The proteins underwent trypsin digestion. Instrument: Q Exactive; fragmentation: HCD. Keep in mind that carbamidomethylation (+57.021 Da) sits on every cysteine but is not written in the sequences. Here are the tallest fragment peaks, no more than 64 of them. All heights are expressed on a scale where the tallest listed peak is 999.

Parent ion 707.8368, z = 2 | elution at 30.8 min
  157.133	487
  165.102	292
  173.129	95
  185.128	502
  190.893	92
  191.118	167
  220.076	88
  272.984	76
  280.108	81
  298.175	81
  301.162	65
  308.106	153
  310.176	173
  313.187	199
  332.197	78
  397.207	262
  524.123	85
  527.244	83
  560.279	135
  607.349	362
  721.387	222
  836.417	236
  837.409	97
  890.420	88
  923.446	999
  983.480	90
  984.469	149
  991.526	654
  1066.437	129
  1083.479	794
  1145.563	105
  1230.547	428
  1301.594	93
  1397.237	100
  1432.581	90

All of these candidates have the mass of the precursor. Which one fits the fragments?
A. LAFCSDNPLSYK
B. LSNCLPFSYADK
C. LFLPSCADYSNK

Option A. Ion types: b and y; matched: 11 for A, 1 for B and 1 for C.

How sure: 99%
Peaks accounted for: 157.133 -> a2, 185.128 -> b2, 298.175 -> PLS internal, 308.106 -> FC internal, 310.176 -> y2, 332.197 -> b3, 397.207 -> y3, 607.349 -> y5, 721.387 -> y6, 836.417 -> y7, 923.446 -> y8, 1083.479 -> y9, 1230.547 -> y10, 1301.594 -> y11